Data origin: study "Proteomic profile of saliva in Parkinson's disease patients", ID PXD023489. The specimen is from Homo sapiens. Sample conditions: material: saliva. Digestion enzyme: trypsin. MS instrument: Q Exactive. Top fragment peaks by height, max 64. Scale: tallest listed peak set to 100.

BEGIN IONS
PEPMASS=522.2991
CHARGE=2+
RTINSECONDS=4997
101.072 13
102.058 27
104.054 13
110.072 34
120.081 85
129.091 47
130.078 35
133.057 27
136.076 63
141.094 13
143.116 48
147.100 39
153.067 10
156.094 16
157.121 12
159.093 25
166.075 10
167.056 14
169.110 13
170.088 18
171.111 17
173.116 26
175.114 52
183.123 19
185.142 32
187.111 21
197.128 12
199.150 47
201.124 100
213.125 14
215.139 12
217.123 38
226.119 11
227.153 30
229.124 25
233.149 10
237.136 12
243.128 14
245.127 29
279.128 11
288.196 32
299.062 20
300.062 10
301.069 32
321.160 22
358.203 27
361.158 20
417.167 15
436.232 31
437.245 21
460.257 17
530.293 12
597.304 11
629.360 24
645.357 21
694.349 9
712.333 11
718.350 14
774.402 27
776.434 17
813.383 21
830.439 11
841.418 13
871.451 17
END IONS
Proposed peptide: GLPFVTAPNK [tentative, 60%]
Neutral mass: 1042.584 Da
Identified fragments: 120.081 = F immonium | 143.116 = a2 | 171.111 = b2 | 358.203 = y3 | 437.245 = y8++ | 530.293 = y5 | 629.360 = y6 | 776.434 = y7